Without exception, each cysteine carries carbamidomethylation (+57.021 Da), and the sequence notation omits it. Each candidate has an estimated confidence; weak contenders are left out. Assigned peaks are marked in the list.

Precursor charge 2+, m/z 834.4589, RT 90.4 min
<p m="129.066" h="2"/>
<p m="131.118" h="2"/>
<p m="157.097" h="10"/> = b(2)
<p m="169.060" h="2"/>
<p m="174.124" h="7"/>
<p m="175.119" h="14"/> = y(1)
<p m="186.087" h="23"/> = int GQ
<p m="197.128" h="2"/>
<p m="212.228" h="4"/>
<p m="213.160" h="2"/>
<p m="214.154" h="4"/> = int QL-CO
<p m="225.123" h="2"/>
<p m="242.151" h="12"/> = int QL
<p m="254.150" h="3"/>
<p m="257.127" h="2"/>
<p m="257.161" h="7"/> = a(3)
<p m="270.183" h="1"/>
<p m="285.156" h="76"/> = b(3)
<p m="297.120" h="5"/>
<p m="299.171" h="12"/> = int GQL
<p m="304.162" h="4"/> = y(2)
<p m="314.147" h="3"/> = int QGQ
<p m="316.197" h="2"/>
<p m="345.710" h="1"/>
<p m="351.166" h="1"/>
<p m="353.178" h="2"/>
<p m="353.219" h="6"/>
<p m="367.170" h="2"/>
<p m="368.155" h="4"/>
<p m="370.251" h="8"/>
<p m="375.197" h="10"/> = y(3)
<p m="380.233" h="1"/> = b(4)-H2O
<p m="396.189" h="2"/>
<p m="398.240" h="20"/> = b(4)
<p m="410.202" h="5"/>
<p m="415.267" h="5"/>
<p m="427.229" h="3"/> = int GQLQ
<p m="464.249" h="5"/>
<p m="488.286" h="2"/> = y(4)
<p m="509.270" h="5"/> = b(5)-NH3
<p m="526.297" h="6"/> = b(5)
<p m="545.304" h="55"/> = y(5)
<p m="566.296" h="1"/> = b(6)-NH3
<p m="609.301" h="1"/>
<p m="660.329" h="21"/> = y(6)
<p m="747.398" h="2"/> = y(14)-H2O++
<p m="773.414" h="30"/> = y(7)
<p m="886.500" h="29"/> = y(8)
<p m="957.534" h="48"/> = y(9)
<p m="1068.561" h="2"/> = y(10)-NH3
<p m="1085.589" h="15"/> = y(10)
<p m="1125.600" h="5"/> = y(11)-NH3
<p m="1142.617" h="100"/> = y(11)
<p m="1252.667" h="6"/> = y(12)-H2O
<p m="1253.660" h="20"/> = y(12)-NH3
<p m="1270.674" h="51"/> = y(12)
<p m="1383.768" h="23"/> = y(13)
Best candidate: VGQLQGQALLDGLAER
Match confidence: almost certain, 99%
Lower-ranked matches: none in contention
PTMs: none; Formula: C71H122N22O24; Bond coverage: 14 of 15; Precursor neutral mass: 1666.903 Da; Stretches of unproven order: V1-G2

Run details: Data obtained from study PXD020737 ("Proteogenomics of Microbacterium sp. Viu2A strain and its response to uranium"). Sample: Microbacterium sp. Recorded for this sample: strain: Viu2A. For digestion, trypsin was used. The spectra were recorded on Q Exactive HF.